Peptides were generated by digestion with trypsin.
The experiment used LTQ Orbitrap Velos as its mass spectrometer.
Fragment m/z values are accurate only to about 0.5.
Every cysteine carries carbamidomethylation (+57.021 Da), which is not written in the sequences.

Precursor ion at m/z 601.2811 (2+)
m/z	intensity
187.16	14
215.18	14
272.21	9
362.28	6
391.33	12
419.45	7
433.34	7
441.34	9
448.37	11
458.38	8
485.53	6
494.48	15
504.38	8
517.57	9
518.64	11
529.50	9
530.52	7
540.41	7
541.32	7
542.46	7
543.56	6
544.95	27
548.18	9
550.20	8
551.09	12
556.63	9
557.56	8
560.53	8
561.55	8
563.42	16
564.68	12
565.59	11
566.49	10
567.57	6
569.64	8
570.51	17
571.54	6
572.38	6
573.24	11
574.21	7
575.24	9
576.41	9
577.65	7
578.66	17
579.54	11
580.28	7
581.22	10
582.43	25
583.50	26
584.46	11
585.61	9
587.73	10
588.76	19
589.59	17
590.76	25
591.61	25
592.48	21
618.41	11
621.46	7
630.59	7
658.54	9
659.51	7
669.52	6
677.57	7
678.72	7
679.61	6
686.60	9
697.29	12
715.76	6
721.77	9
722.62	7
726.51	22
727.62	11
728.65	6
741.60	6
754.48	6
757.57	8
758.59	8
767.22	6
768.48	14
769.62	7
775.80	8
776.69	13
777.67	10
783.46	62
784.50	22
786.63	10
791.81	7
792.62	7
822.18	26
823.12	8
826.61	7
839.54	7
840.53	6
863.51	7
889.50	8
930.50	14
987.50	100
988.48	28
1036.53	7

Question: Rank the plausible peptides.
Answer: TLGFGYDWSR
How sure: very high, 99%
Other possibilities: none

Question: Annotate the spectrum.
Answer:
| m/z | ion |
|---|---|
| 987.50 | y8 |
| 783.46 | y6 |
| 988.48 | y8 13C |
| 726.51 | y5 |
| 784.50 | y6 13C |
| 563.42 | y4 |
| 494.48 | y8²⁺ |
| 187.16 | a2 |
| 215.18 | b2 |
| 930.50 | y7 |
| 551.09 | y9²⁺ |
| 391.33 | a4 |
| 448.37 | y3 |
| 727.62 | y5 13C |
| 272.21 | b3 |
| 458.38 | b5-H2O |
| 419.45 | b4 |
| 621.46 | b6-H2O |
| 754.48 | b7 |

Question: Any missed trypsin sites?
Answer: No missed sites.

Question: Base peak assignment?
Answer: Ion y8 is the peak at m/z 987.50: the last 8 residues (GFGYDWSR), charge 1+.

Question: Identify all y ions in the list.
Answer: y3, y4, y5, y6, y7, y8 and y9.

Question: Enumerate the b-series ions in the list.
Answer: b2, b3, b4 and b7.